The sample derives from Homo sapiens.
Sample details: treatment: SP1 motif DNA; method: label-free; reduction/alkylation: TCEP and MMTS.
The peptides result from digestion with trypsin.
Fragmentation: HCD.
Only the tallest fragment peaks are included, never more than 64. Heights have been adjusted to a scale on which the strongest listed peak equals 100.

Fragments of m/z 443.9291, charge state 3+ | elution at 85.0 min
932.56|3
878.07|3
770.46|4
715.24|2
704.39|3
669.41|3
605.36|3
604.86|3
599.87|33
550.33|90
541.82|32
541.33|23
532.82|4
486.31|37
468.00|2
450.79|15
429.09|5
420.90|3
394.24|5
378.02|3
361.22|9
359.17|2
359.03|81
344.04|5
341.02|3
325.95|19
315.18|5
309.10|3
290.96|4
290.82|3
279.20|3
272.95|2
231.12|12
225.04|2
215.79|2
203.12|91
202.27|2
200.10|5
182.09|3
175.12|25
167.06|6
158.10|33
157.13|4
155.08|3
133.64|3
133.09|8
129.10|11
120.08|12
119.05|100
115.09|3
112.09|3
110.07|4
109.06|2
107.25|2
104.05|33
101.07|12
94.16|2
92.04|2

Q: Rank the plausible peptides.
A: MVQALTELLRR (0.99)

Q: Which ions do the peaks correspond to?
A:
y1 175.12
y4++ 279.20
y6++ 394.24
y7++ 450.79
y8++ 486.31
y9++ 550.33
y10++ 599.87
b2 231.12
b3 359.17
y5-NH3 669.41
y6-NH3 770.46
y9-H2O++ 541.33
y9-NH3++ 541.82
a2 203.12
int QA 200.10
imm. Q 101.07
imm. M 104.05
imm. R-NH3 112.09

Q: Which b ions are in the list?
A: b2 and b3.

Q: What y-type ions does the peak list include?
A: y1, y4, y6, y7, y8, y9 and y10.